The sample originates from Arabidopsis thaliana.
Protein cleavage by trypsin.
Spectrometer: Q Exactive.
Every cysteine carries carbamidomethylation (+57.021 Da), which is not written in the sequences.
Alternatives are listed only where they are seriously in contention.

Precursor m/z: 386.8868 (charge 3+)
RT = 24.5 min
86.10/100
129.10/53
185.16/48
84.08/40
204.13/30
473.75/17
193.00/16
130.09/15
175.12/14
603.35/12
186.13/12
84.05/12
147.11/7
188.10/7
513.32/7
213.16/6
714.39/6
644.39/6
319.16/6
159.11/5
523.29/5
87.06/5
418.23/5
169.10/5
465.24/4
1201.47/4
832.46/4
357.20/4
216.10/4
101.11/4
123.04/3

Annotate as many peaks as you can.
147.11 y1 +K, 204.13 y2 +G, 319.16 y3 +D, 418.23 y4 +V, 603.35 y6 +GK, 832.46 y8 +TQ, 473.75 y9^2 +N, 523.29 y10^2 +V, 213.16 b2 +LV, 129.10 y1-H2O, 130.09 y1-NH3, 186.13 y2-H2O, 714.39 y7-NH3, 357.20 y7-H2O^2, 465.24 y9-NH3^2, 185.16 a2, 188.10 int NT-CO, 216.10 int NT, 84.05 Q-NH3 immonium, 84.08 K-NH3 immonium, 86.10 L/I immonium, 87.06 N immonium, 101.11 K immonium

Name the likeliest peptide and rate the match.
LVNTQGKVDGK (confident)

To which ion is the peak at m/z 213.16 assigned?
The identity of the m/z 213.16 peak is b2: the first 2 residues (LV), charge 1+.